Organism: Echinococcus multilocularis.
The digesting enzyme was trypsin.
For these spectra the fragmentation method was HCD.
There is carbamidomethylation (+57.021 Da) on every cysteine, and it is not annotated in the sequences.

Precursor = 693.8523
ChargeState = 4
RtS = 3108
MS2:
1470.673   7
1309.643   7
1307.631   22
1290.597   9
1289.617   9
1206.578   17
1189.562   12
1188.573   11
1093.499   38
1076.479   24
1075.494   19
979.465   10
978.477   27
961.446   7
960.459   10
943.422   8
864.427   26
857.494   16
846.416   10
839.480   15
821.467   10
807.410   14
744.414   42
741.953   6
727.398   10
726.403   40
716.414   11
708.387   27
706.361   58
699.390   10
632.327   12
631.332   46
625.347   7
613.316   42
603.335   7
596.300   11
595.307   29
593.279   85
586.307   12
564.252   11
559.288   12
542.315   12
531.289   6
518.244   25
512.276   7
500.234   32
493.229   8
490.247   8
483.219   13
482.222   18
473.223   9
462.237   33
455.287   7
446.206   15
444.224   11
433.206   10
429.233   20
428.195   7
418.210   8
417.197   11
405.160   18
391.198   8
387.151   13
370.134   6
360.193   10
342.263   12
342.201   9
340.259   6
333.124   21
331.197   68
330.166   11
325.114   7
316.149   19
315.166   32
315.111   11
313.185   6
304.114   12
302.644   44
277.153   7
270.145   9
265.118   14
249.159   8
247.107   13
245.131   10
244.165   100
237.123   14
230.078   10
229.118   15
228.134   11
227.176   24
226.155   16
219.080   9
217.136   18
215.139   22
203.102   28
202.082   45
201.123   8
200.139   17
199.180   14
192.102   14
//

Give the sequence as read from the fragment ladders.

For the precursor at m/z 693.8523 in charge state 4+, the neutral mass is 2771.380 Da.

We read the y series from the C-terminus, starting from water plus a proton (19.018):
y2 244.165: +225.147 = a gap consistent with K + P
y3 331.197: +87.032 = S
y4 462.237: +131.040 = M
y5 593.279: +131.042 = M
y6 706.361: +113.082 = L/I
y7 807.410: +101.049 = T
y8 864.427: +57.017 = G
y9 978.477: +114.050 = N
y10 1093.499: +115.022 = D
y11 1206.578: +113.079 = L/I
y12 1307.631: +101.053 = T
Delta mass, final y ion to intact peptide (MH+): 1464.76 = a stretch of undetermined residues

b ladder from the N-terminus, baseline proton = 1.007:
b2 203.102: +202.095 = a gap consistent with A + M, or T + T
b4 405.160: +202.058 = a gap consistent with A + M, or D + S
b5 518.244: +113.084 = L/I
b6 631.332: +113.088 = L/I
b7 744.414: +113.082 = L/I
b8 857.494: +113.080 = L/I

Between the cleavages of b 857.494 and y 1307.631, by the precursor mass: 608.27 = a stretch of undetermined residues

Result: [202.095 Da][202.058 Da]LLLL[608.27 Da]TLDNGTLMMS[225.147 Da], incomplete where a mass is shown. Read L as L or I.

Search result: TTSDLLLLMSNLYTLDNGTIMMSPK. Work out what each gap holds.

202.095 Da is TT, whose residues add up to 202.095.
202.058 Da is SD, whose residues add up to 202.059.
608.27 Da is MSNLY, whose residues add up to 608.263.
225.147 Da is PK, whose residues add up to 225.148.
Its calculated mass is 2771.380 Da, and the precursor gives 2771.380.

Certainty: 99%
Fragment assignments: int LL-CO = 199.180; int NL-CO = 200.139; int DL-CO = 201.123; int SN = 202.082; b2+ = 203.102; int TL = 215.139; int LM-CO = 217.136; int MS = 219.080; y2-H2O+ = 226.155; int LL = 227.176; int NL = 228.134; int DL = 229.118; int DN = 230.078; int YT-CO = 237.123; y2+ = 244.165; int LM = 245.131; int YT-H2O = 247.107; int LY-CO = 249.159; int YT = 265.118; int LY = 277.153; int TSD = 304.114; y3-H2O+ = 313.185; int MSN-H2O = 315.111; int SNL = 315.166; int SDL = 316.149; int TLD = 330.166; y3+ = 331.197; int MSN = 333.124; int LLL = 340.259; int DLL = 342.201; b4-H2O+ = 387.151; int NLY = 391.198; b4+ = 405.160; int TSDL = 417.197; int SDLL = 429.233; y4-H2O+ = 444.224; int LMSN = 446.206; int DLLL = 455.287; y4+ = 462.237; a5+ = 490.247; int YTLD = 493.229; b5-H2O+ = 500.234; b5+ = 518.244; y5+ = 593.279; a6+ = 603.335; b6-H2O+ = 613.316; b6+ = 631.332; y6+ = 706.361; a7+ = 716.414; b7-H2O+ = 726.403; b7+ = 744.414; y7+ = 807.410; b8-H2O+ = 839.480; y8-H2O+ = 846.416; b8+ = 857.494; y8+ = 864.427; y9-H2O+ = 960.459; y9-NH3+ = 961.446; y9+ = 978.477; y10-H2O+ = 1075.494; y10-NH3+ = 1076.479; y10+ = 1093.499; y11-H2O+ = 1188.573; y11-NH3+ = 1189.562; y11+ = 1206.578; y12-H2O+ = 1289.617; y12-NH3+ = 1290.597; y12+ = 1307.631